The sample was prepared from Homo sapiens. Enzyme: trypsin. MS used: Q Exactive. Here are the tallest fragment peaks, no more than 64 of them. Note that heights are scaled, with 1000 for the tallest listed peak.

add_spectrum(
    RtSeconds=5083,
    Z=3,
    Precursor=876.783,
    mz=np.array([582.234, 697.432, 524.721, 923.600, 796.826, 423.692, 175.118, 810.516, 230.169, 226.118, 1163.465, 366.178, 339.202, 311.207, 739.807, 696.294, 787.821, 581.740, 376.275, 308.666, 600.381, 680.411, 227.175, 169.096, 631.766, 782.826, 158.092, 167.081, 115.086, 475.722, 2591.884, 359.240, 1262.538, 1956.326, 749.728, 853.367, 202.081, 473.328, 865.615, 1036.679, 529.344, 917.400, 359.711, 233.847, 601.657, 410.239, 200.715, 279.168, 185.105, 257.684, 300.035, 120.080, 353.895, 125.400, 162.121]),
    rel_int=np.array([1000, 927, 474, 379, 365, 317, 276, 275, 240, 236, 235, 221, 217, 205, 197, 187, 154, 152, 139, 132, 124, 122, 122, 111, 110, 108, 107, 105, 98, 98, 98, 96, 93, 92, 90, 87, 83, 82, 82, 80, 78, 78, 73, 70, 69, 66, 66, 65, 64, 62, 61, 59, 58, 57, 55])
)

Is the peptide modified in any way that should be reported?
Yes. To be listed: a TMT 6/10/11-plex tag on the N-terminus and deamidation on N4.

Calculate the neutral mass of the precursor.
2627.327 Da, i.e. (m/z − 1.00728) × 3.

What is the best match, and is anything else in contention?
(tmt)-DRDN(deam)DSDDVESNLLLPAGIALR
Conf.: 98%

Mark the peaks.
y1 175.118
y3 359.240
y5 529.344
y6 600.381
y7 697.432
y8 810.516
y9 923.600
y10 1036.679
b3^2+ 308.666
b4^2+ 366.178
b5^2+ 423.692
b7^2+ 524.721
b8 1163.465
b8^2+ 582.234
b9 1262.538
b9^2+ 631.766
b10^2+ 696.294
b11^2+ 739.807
b12^2+ 796.826
b13^2+ 853.367
y1-17 158.092
y7-17 680.411
b12-18^2+ 787.821
internal PA 169.096
internal SN 202.081
internal PAG 226.118
internal LL 227.175
internal LPAG 339.202
internal PAGIA 410.239
intact tag 230.169

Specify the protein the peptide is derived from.
Myoferlin (MYOF, Q9NZM1), residues 335 to 356.

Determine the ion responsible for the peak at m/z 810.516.
That's y8 at m/z 810.516, in other words the last 8 residues (LPAGIALR), charge 1+.